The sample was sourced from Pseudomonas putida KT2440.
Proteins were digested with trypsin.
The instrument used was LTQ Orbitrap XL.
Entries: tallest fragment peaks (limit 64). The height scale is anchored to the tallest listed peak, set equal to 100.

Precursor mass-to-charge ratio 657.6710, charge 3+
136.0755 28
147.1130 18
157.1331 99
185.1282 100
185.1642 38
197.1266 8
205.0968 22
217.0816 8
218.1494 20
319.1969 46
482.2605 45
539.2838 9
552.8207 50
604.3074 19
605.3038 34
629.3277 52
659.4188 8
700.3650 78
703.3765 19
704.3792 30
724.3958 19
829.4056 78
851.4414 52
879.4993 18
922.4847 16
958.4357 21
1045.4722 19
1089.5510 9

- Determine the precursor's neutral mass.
  The neutral mass is 1969.991 Da, from (m/z − 1.00728) × 3.

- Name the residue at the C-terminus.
  K = lysine.

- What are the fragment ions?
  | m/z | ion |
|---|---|
| 185.13 | b2 |
| 157.13 | a2 |
| 700.37 | y6 |
| 829.41 | y7 |
| 629.33 | y5 |
| 319.20 | y3 |
| 482.26 | y4 |
| 136.08 | immonium Y |
| 218.15 | y2 |
| 1045.47 | y9 |
| 147.11 | y1 |
| 217.08 | internal SE |

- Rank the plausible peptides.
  {"LAAEKLAAGTSEEAFYTAK": 0.99}